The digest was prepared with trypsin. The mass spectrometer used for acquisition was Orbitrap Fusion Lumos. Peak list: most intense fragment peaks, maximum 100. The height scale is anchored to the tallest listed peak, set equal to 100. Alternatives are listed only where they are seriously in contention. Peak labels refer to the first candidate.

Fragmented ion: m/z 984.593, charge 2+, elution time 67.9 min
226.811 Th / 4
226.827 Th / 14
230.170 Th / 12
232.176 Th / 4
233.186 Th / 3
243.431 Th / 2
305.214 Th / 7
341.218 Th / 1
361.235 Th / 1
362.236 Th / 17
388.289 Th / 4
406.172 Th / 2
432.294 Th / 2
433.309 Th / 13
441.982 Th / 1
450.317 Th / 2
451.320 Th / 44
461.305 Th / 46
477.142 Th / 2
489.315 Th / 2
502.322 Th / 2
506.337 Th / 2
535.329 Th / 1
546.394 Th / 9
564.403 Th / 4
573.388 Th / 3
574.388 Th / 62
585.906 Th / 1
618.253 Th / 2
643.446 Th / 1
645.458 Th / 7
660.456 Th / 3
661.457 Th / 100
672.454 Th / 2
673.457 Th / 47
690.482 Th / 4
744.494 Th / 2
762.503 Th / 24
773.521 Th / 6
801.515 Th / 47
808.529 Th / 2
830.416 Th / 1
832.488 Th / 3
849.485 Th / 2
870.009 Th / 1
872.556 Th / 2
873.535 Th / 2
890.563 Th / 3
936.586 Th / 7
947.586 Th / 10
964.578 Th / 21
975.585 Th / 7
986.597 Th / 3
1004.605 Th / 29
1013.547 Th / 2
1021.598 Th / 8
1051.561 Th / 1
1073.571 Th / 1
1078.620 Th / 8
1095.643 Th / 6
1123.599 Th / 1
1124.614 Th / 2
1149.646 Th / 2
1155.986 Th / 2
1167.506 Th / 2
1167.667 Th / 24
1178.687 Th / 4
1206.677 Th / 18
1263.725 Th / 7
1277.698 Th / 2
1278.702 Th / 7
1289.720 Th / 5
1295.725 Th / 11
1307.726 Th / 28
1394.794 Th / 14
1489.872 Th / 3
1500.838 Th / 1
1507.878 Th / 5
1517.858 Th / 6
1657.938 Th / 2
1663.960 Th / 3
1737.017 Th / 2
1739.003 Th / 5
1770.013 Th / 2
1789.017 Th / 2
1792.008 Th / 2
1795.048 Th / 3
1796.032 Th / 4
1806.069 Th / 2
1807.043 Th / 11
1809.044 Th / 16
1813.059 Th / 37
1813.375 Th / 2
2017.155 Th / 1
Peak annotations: 451.32 is y1 +K(tmtpro); 564.40 is y2 +L; 661.46 is y3 +P; 762.50 is y4 +T; 890.56 is y5 +Q; 947.59 is y6 +G; 1004.61 is y7 +G; 1167.67 is y8 +Y; 1295.73 is y9 +Q; 1394.79 is y10 +V; 1507.88 is y11 +I; 362.24 is b1 +(tmtpro)-G; 461.31 is b2 +V; 574.39 is b3 +I; 673.46 is b4 +V; 801.52 is b5 +Q; 964.58 is b6 +Y; 1021.60 is b7 +G; 1078.62 is b8 +G; 1206.68 is b9 +Q; 1307.73 is b10 +T; 1517.86 is b12 +PL; 643.45 is y3-H2O; 744.49 is y4-H2O; 872.56 is y5-H2O; 873.54 is y5-NH3; 986.60 is y7-H2O; 1278.70 is y9-NH3; 1489.87 is y11-H2O; 1289.72 is b10-H2O; 1500.84 is b12-NH3; 433.31 is a2; 546.39 is a3; 645.46 is a4; 773.52 is a5; 936.59 is a6; 1178.69 is a9; 975.59 is parent-H2O^2; 341.22 is int IVQ; 406.17 is int QYGG; 305.21 is cleaved tag
Top candidate: (tmtpro)-GVIVQYGGQTPLK(tmtpro), 99%
Modifications: a TMTpro tag on the N-terminus and a TMTpro tag on K13
Formula: C78[13C]14H152N18[15N]4O24
Theoretical neutral mass: 1967.1701 Da
Explained intensity: 76%
Cleavages seen: 12 of 12
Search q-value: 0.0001
Order not fixed by the main ion series: none